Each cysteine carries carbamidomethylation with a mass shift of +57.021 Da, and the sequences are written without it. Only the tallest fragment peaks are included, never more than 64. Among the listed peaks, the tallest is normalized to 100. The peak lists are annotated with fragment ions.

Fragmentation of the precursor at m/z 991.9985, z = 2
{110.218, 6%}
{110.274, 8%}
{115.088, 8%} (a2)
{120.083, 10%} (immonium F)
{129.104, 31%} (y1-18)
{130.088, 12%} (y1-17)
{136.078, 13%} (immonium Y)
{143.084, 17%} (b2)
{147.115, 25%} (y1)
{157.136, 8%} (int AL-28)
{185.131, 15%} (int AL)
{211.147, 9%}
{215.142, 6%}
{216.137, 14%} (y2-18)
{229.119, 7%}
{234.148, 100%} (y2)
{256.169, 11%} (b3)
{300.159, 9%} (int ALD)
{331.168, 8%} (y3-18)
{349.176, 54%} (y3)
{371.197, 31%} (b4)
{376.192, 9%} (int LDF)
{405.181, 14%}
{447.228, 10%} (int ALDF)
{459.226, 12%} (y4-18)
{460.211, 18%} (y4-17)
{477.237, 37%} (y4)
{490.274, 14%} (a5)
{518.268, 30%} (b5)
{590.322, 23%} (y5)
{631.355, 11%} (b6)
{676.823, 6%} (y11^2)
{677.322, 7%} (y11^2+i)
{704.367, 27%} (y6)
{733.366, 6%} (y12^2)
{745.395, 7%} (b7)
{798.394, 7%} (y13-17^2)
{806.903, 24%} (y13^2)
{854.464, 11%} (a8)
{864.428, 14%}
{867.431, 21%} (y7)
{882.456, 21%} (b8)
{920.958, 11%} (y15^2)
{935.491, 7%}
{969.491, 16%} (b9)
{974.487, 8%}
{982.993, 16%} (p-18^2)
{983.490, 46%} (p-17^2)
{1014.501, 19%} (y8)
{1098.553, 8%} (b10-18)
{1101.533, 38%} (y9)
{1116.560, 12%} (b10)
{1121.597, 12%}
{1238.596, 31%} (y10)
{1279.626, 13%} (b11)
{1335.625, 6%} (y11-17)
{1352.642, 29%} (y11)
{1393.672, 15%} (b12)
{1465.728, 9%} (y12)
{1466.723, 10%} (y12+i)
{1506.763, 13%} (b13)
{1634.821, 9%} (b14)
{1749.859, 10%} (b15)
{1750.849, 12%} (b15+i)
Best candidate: AALDFLNHSFYNLQDSK
How sure: very high
Formula: C90H131N23O28
Calculated mass: 1981.9534 Da
Precursor error: +14.6 ppm
Matched intensity: 92%
Bond coverage: 15 of 16
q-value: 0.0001
Source protein: Glucose-6-phosphate isomerase (pgi, A0AAW9K0W1)
Organism: Carnobacterium maltaromaticum
Neutral mass: 1981.982 Da

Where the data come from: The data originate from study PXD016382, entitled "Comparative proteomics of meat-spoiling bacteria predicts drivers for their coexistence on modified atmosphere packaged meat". The sample: material: bacterial cells; medium: meat simulation medium; time: exponential growth phase. Digestion was done with trypsin. Acquisition details: instrument Q Exactive HF-X, fragmentation HCD.